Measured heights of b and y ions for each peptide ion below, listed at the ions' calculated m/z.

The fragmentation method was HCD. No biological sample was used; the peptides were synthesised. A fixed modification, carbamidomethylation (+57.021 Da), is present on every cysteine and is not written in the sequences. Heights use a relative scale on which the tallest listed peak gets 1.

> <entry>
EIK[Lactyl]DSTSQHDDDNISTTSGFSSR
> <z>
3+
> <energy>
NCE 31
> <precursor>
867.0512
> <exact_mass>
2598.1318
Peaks
175.119 [0.094] [y1]
243.134 [0.090] [b2]
262.151 [0.042] [y2]
349.183 [0.122] [y3]
371.180 [0.019] [y7^2]
443.250 [0.084] [b3]
465.220 [0.005] [y9^2]
496.251 [0.090] [y4]
553.273 [0.307] [y5]
558.277 [0.031] [b4]
578.783 [0.002] [y11^2]
636.297 [0.018] [y12^2]
640.305 [0.383] [y6]
722.297 [0.023] [b12^2]
741.353 [0.360] [y7]
746.357 [0.005] [b6]
751.324 [0.013] [y14^2]
779.319 [0.041] [b13^2]
819.853 [0.070] [y15^2]
835.861 [0.067] [b14^2]
842.400 [0.375] [y8]
879.377 [0.004] [b15^2]
883.882 [0.008] [y16^2]
927.398 [0.039] [y17^2]
929.432 [1.000] [y9]
977.922 [0.054] [y18^2]
1021.438 [0.079] [y19^2]
1042.516 [0.026] [y10]
1078.952 [0.259] [y20^2]
1098.506 [0.004] [b9]
1156.559 [0.066] [y11]
1179.010 [0.232] [y21^2]
1213.533 [0.005] [b10]
1235.552 [0.019] [y22^2]
1271.586 [0.040] [y12]
1386.613 [0.006] [y13]
1443.587 [0.008] [b12]
1501.640 [0.076] [y14]
1557.630 [0.047] [b13]
1638.699 [0.029] [y15]
1670.714 [0.026] [b14]
END

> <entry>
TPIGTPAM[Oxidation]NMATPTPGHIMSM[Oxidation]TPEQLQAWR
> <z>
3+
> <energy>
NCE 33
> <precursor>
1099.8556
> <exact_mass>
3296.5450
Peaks
175.119 [0.582] [y1]
199.108 [0.601] [b2]
312.192 [0.305] [b3]
361.198 [0.181] [y2]
369.213 [0.619] [b4]
432.235 [0.148] [y3]
470.261 [0.469] [b5]
560.294 [0.164] [y4]
673.378 [0.135] [y5]
801.437 [0.184] [y6]
846.398 [0.114] [b17^2]
872.419 [0.100] [y14^2]
949.456 [0.362] [y16^2]
1027.532 [1.000] [y8]
1048.506 [0.228] [y18^2]
1099.030 [0.123] [y19^2]
1128.580 [0.309] [y9]
1134.549 [0.100] [y20^2]
1275.615 [0.133] [y10]
1362.647 [0.521] [y11]
1493.688 [0.419] [y12]
1606.772 [0.199] [y13]
END

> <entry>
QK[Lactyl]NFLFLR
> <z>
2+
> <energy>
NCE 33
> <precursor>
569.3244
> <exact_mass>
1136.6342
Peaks
175.119 [0.392] [y1]
288.203 [0.205] [y2]
329.182 [0.113] [b2]
435.271 [0.568] [y3]
443.225 [0.021] [b3]
548.355 [0.442] [y4]
695.424 [0.356] [y5]
809.467 [1.000] [y6]
850.446 [0.065] [b6]
963.530 [0.019] [b7]
1009.583 [0.108] [y7]
END

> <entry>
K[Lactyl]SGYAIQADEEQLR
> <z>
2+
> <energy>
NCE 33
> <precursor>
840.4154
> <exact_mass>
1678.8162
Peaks
175.119 [0.257] [y1]
288.155 [0.321] [b2]
288.203 [0.090] [y2]
345.177 [0.534] [b3]
416.262 [0.118] [y3]
508.240 [0.123] [b4]
545.304 [0.151] [y4]
551.280 [0.057] [y9^2]
579.277 [0.167] [b5]
674.347 [0.359] [y5]
789.374 [0.166] [y6]
860.411 [0.572] [y7]
988.469 [1.000] [y8]
1101.553 [0.770] [y9]
1172.591 [0.778] [y10]
1335.654 [0.159] [y11]
1392.675 [0.465] [y12]
1479.707 [0.287] [y13]
END

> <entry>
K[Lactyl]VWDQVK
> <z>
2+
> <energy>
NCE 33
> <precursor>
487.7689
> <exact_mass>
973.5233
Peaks
147.113 [0.253] [y1]
246.181 [0.089] [y2]
300.192 [0.193] [b2]
374.240 [0.158] [y3]
486.271 [0.051] [b3]
489.267 [0.211] [y4]
601.298 [0.042] [b4]
675.346 [1.000] [y5]
729.357 [0.025] [b5]
774.414 [0.317] [y6]
END

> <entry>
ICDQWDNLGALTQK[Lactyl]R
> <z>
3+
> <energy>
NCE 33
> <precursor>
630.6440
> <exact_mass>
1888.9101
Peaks
175.119 [0.215] [y1]
252.150 [0.015] [y3^2]
302.674 [0.038] [y4^2]
359.216 [0.039] [y5^2]
375.235 [0.104] [y2]
503.294 [0.260] [y3]
604.341 [0.865] [y4]
717.425 [0.477] [y5]
788.462 [0.278] [y6]
845.484 [1.000] [y7]
958.568 [0.056] [y8]
1072.611 [0.024] [y9]
1102.462 [0.028] [b9]
1187.638 [0.015] [y10]
END

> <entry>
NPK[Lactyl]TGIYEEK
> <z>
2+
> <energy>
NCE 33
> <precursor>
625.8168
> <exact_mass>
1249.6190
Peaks
147.113 [0.183] [y1]
212.103 [0.051] [b2]
276.155 [0.323] [y2]
341.176 [0.009] [y5^2]
405.198 [0.149] [y3]
412.219 [0.202] [b3]
513.267 [0.041] [b4]
520.269 [0.033] [y8^2]
568.261 [0.373] [y4]
568.795 [0.821] [y9^2]
570.288 [0.022] [b5]
681.345 [0.097] [y5]
683.372 [0.045] [b6]
738.367 [0.525] [y6]
839.415 [1.000] [y7]
846.436 [0.019] [b7]
975.478 [0.013] [b8]
1039.531 [0.304] [y8]
1104.521 [0.007] [b9]
1136.583 [0.049] [y9]
END

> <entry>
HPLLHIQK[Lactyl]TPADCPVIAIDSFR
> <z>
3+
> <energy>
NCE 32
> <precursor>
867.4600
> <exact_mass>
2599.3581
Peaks
175.119 [0.277] [y1]
235.119 [0.334] [b2]
299.677 [0.027] [b5^2]
319.169 [0.043] [y5^2]
348.203 [0.068] [b3]
356.219 [0.031] [b6^2]
409.219 [0.476] [y3]
411.229 [0.077] [y7^2]
420.248 [0.107] [b7^2]
461.287 [0.210] [b4]
509.290 [0.185] [y9^2]
520.306 [0.399] [b8^2]
524.246 [0.198] [y4]
570.830 [0.277] [b9^2]
598.346 [0.192] [b5]
619.356 [0.059] [b10^2]
637.330 [0.268] [y5]
654.875 [0.052] [b11^2]
708.367 [0.639] [y6]
711.430 [0.197] [b6]
712.388 [0.229] [b12^2]
781.388 [0.018] [y14^2]
821.452 [0.435] [y7]
839.489 [0.260] [b7]
840.930 [0.040] [b14^2]
881.446 [0.026] [y15^2]
920.520 [0.126] [y8]
1017.573 [1.000] [y9]
1039.605 [0.097] [b8]
1140.652 [0.339] [b9]
1213.630 [0.028] [b21^2]
1308.742 [0.058] [b11]
1423.769 [0.059] [b12]
1460.720 [0.007] [y13]
END

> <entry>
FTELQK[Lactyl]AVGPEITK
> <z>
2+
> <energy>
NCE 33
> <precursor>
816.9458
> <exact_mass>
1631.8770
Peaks
147.113 [0.186] [y1]
248.160 [0.282] [y2]
249.123 [0.228] [b2]
361.245 [0.208] [y3]
378.166 [0.254] [b3]
490.287 [0.021] [y4]
491.250 [0.109] [b4]
571.824 [0.025] [y10^2]
587.340 [0.309] [y5]
619.309 [0.045] [b5]
644.361 [1.000] [y6]
743.430 [0.488] [y7]
814.467 [0.675] [y8]
819.425 [0.041] [b6]
890.462 [0.030] [b7]
989.530 [0.022] [b8]
1014.583 [0.524] [y9]
1142.642 [0.243] [y10]
1255.726 [0.134] [y11]
1384.768 [0.065] [y12]
END

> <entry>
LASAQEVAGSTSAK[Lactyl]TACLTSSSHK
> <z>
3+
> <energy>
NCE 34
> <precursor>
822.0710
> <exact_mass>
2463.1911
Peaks
147.113 [0.283] [y1]
185.128 [0.880] [b2]
272.160 [0.597] [b3]
284.172 [0.356] [y2]
343.198 [0.187] [b4]
371.204 [0.254] [y3]
458.236 [0.427] [y4]
471.256 [0.223] [b5]
495.737 [0.102] [y9^2]
545.268 [0.642] [y5]
600.299 [0.372] [b6]
646.315 [1.000] [y6]
699.367 [0.378] [b7]
759.400 [0.646] [y7]
990.467 [0.249] [y9]
1373.691 [0.164] [b14]
1694.801 [0.141] [y16]
END

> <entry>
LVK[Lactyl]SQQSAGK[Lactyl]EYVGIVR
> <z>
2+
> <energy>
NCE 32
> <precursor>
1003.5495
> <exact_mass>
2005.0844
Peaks
175.119 [0.461] [y1]
213.160 [0.091] [b2]
274.187 [0.488] [y2]
387.271 [0.128] [y3]
413.276 [0.921] [b3]
444.293 [0.989] [y4]
500.308 [0.119] [b4]
543.361 [0.173] [y5]
586.320 [0.009] [b10^2]
628.366 [0.150] [b5]
706.425 [0.339] [y6]
756.425 [0.142] [b6]
835.467 [0.622] [y7]
843.457 [0.096] [b7]
897.473 [0.204] [y15^2]
914.494 [0.027] [b8]
1035.583 [0.202] [y8]
1092.605 [0.695] [y9]
1163.642 [0.569] [y10]
1171.632 [0.050] [b10]
1250.674 [1.000] [y11]
1300.674 [0.020] [b11]
1378.733 [0.440] [y12]
1506.791 [0.184] [y13]
1562.806 [0.014] [b13]
1593.823 [0.588] [y14]
1619.828 [0.024] [b14]
1793.939 [0.037] [y15]
END

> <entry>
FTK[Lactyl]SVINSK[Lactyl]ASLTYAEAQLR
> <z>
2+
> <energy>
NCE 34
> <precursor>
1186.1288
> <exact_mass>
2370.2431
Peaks
175.119 [1.000] [y1]
288.203 [0.580] [y2]
487.299 [0.608] [y4]
850.442 [0.429] [y7]
1064.573 [0.286] [y9]
1151.605 [0.409] [y10]
1222.643 [0.770] [y11]
1422.759 [0.484] [y12]
1509.791 [0.553] [y13]
1623.834 [0.632] [y14]
1736.918 [0.868] [y15]
END

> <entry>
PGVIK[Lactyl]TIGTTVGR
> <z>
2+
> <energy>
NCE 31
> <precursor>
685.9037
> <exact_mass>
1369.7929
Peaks
155.081 [1.000] [b2]
175.119 [0.593] [y1]
232.140 [0.178] [y2]
254.150 [0.823] [b3]
331.209 [0.034] [y3]
367.234 [0.297] [b4]
432.257 [0.190] [y4]
520.803 [0.018] [b10^2]
533.304 [0.102] [y5]
559.332 [0.033] [y10^2]
567.350 [0.241] [b5]
590.326 [0.629] [y6]
598.848 [0.042] [b12^2]
703.410 [0.391] [y7]
781.482 [0.061] [b7]
804.457 [0.646] [y8]
1004.573 [0.675] [y9]
1117.658 [0.326] [y10]
1216.726 [0.081] [y11]
1273.747 [0.160] [y12]
END